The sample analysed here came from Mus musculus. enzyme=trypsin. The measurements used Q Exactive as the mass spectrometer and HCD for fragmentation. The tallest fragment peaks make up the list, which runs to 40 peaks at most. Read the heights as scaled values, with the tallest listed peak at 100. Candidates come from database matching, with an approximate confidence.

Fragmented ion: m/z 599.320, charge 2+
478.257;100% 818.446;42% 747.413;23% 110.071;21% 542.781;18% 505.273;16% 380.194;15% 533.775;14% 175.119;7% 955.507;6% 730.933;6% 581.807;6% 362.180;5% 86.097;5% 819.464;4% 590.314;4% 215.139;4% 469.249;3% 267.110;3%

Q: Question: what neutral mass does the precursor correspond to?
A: 1196.625 Da [(m/z − 1.00728) × 2].

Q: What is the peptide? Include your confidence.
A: {"LEHAK[GG]SAATR": 0.99}

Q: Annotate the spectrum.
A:
Imm-L/I 86.097
Imm-H 110.071
y1 175.119
a2 215.139
internal EH 267.110
b3-H2O 362.180
b3 380.194
y8-H2O(2+) 469.249
y8(2+) 478.257
y5 505.273
y9-H2O(2+) 533.775
y9(2+) 542.781
precursor-H2O(2+) 590.314
y6 747.413
y7 818.446
y8 955.507

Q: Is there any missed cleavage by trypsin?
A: No missed sites.